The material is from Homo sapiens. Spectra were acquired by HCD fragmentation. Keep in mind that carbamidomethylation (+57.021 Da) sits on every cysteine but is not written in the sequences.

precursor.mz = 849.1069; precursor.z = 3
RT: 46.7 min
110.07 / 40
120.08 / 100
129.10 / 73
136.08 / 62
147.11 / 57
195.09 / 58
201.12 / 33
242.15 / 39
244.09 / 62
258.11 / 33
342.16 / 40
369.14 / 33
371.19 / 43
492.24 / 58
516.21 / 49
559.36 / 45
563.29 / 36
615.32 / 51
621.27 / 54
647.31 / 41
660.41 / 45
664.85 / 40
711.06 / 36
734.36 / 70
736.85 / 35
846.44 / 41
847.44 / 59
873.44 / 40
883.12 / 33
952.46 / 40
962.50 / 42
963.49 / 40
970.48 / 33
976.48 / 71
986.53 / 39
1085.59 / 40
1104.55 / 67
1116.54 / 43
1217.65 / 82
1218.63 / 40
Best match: NEPPKQSTSFLVLQEILESEEK (prob. 0.99)
Calculated monoisotopic mass: 2544.2959 Da
Mass error: +1.2 ppm
Matched intensity: 52%
Bonds covered: 11 of 21
Species: Homo sapiens
Interpreted peaks:
110.07 / 40 none
120.08 / 100 imm. F
129.10 / 73 y1-H2O
136.08 / 62 none
147.11 / 57 y1
195.09 / 58 none
201.12 / 33 none
242.15 / 39 int(LQ)
244.09 / 62 b2
258.11 / 33 int(QE)
342.16 / 40 none
369.14 / 33 none
371.19 / 43 int(LQE)
492.24 / 58 y4
516.21 / 49 none
559.36 / 45 none
563.29 / 36 none
615.32 / 51 b11++
621.27 / 54 y5
647.31 / 41 none
660.41 / 45 none
664.85 / 40 b12++
711.06 / 36 none
734.36 / 70 y6
736.85 / 35 none
846.44 / 41 none
847.44 / 59 y7
873.44 / 40 none
883.12 / 33 none
952.46 / 40 none
962.50 / 42 none
963.49 / 40 none
970.48 / 33 none
976.48 / 71 y8
986.53 / 39 none
1085.59 / 40 none
1104.55 / 67 y9
1116.54 / 43 b10
1217.65 / 82 y10
1218.63 / 40 none